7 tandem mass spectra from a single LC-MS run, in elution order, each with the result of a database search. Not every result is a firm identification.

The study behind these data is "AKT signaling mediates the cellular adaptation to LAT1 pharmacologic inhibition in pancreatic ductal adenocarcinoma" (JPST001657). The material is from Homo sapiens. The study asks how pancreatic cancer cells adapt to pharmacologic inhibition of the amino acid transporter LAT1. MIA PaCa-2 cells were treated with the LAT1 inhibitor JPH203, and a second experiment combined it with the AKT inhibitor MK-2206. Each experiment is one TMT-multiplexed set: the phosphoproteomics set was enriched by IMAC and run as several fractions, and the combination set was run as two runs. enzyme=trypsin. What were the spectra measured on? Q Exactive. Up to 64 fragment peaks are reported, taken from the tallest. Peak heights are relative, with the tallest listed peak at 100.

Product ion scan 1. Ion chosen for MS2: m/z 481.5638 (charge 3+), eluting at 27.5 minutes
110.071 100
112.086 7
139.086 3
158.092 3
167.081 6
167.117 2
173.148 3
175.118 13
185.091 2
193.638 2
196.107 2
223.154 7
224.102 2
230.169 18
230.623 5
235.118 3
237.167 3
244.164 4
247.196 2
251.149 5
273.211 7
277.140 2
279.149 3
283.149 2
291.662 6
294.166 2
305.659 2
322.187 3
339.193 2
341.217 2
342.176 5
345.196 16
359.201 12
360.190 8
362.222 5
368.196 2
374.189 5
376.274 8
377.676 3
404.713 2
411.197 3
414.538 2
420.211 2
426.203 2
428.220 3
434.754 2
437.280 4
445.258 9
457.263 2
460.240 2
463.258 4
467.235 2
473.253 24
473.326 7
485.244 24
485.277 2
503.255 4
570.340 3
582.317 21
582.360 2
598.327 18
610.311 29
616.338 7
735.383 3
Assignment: [TMT6plex]-DQHHLGS[Phospho]PSR (90%)
Modified residues: a TMT 6/10/11-plex tag on the N-terminus and phosphorylation on S7
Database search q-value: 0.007
Measured neutral mass: 1441.670 Da
Interpreted peaks: 175.118 y1 +R; 359.201 y3 +PS; 345.196 b1 +[TMT6plex]-D; 473.253 b2 +Q; 610.311 b3 +H; 305.659 b3++; 374.189 b4++ +H; 158.092 y1-NH3; 342.176 y3-NH3; 428.220 y4-H3PO4; 485.244 y5-H3PO4; 598.327 y6-H3PO4; 735.383 y7-H3PO4; 368.196 y7-H3PO4++; 445.258 a2; 582.317 a3; 167.081 int(PS-H2O); 185.091 int(PS); 223.154 int(HL-CO); 251.149 int(HL); 110.071 imm(H); 112.086 imm(R-NH3); 230.169 whole tag

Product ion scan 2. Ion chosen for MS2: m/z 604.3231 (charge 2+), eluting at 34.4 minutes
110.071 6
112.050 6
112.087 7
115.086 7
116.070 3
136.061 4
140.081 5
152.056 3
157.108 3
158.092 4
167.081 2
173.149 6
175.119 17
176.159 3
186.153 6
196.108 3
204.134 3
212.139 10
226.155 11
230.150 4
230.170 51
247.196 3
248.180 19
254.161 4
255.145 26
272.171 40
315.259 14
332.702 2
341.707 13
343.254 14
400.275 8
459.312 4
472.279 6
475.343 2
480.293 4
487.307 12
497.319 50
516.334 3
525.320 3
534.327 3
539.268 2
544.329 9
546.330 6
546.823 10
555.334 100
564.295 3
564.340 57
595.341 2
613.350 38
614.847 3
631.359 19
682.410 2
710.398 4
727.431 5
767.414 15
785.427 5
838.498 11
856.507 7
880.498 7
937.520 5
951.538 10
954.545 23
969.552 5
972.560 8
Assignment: no reliable match
Measured neutral mass: 1206.632 Da

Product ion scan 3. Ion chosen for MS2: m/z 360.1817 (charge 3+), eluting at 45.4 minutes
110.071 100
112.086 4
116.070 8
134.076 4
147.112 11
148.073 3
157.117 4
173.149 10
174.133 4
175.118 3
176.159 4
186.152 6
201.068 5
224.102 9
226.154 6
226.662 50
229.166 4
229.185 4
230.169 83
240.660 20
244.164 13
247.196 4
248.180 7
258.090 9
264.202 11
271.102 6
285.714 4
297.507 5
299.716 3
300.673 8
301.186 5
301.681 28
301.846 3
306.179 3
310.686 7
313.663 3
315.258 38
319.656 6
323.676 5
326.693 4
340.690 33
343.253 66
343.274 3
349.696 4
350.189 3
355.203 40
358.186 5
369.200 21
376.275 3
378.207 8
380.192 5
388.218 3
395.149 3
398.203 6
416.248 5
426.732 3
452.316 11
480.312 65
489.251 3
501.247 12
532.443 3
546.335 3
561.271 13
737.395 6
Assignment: no confident match
Measured neutral mass: 1077.523 Da

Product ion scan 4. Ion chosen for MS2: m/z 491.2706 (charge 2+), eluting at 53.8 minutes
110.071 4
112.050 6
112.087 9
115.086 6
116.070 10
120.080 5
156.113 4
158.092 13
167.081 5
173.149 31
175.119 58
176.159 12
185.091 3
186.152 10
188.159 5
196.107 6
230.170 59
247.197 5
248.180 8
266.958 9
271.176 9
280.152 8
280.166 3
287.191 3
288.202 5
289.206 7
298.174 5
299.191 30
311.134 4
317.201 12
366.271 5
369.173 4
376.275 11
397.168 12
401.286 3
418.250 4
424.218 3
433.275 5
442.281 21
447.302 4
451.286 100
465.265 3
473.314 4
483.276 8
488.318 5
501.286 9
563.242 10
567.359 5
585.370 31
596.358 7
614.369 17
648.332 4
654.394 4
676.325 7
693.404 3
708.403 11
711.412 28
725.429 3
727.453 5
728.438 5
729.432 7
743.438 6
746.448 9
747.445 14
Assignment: not identified
Measured neutral mass: 980.527 Da

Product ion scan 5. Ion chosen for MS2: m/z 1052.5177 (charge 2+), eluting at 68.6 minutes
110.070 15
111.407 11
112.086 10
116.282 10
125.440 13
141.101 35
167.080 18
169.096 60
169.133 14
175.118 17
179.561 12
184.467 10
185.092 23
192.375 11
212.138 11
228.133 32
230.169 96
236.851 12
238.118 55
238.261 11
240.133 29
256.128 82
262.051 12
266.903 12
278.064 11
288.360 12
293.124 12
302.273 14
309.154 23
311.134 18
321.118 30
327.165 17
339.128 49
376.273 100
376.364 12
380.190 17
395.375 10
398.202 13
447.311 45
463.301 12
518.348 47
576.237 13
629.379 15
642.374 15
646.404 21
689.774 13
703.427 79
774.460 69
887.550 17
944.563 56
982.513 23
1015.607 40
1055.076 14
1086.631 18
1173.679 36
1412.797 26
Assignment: [Acetyl]-AAAAAETPEVLREC[Carbamidomethyl]GC[Carbamidomethyl]K[TMT6plex] (50%); else something else (50%)
Measured neutral mass: 2103.021 Da
Interpreted peaks: 376.273 y1 +K[TMT6plex]; 185.092 b2 +[Acetyl]-AA; 256.128 b3 +A; 327.165 b4 +A; 398.202 b5 +A; 167.080 b2-H2O; 238.118 b3-H2O; 309.154 b4-H2O; 380.190 b5-H2O; 228.133 a3; 112.086 imm(R-NH3); 230.169 whole tag

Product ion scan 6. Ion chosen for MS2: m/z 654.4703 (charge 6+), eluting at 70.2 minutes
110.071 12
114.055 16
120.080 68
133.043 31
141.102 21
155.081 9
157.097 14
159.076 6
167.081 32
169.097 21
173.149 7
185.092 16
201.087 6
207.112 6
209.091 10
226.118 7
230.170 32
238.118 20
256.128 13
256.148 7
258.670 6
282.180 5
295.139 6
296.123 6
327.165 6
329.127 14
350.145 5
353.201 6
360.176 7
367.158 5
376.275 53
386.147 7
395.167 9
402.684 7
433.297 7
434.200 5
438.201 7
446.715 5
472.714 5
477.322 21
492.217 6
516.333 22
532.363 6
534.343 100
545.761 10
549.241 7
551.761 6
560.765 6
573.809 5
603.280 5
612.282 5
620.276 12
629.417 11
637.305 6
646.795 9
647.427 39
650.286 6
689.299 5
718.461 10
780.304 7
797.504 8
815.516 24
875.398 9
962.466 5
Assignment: [Acetyl]-AEPSAATQSHSISSSSFGAEPSAPGGGGS[Phospho]PGAC[Carbamidomethyl]PALGTK[TMT6plex] (10%); else [Acetyl]-AEPSAAT[Phospho]QSHSISSSSFGAEPSAPGGGGSPGAC[Carbamidomethyl]PALGTK[TMT6plex] (5%); else [Acetyl]-AEPSAATQSHS[Phospho]ISSSSFGAEPSAPGGGGSPGAC[Carbamidomethyl]PALGTK[TMT6plex] (5%); else [Acetyl]-AEPSAATQSHSIS[Phospho]SSSFGAEPSAPGGGGSPGAC[Carbamidomethyl]PALGTK[TMT6plex] (5%); else something else (75%)
Measured neutral mass: 3920.778 Da
Interpreted peaks, assuming the first: 376.275 y1 +K[TMT6plex]; 477.322 y2 +T; 534.343 y3 +G; 647.427 y4 +L; 718.461 y5 +A; 815.516 y6 +P; 114.055 b1 +[Acetyl]-A; 516.333 y3-H2O; 258.670 y3-H2O++; 629.417 y4-H2O; 797.504 y6-H2O; 646.795 b13-NH3++; 141.102 int(AP-CO); 155.081 int(PG); 157.097 int(PS-CO); 159.076 int(SA); 167.081 int(PS-H2O); 169.097 int(AP); 185.092 int(PS); 201.087 int(AE); 226.118 int(APG); 238.118 int(PSA-H2O); 256.128 int(PSA); 282.180 int(PAL); 327.165 int(PSAA); 329.127 int(AC[Carbamidomethyl]P); 386.147 int(PGAC[Carbamidomethyl]); 110.071 imm(H); 120.080 imm(F); 133.043 imm(C(cam)); 230.170 whole tag

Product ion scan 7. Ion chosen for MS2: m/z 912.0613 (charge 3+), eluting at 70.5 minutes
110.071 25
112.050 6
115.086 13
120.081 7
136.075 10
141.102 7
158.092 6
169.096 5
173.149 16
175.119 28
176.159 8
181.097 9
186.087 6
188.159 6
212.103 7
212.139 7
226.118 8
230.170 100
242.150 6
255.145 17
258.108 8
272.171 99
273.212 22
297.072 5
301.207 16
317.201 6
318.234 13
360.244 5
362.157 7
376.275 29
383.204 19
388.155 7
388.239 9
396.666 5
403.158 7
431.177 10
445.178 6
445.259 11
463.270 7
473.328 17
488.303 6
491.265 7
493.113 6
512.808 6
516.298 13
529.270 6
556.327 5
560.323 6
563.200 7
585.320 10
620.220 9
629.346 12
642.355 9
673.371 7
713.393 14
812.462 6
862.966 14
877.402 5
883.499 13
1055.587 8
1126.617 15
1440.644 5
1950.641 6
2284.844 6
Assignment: none found
Measured neutral mass: 2733.162 Da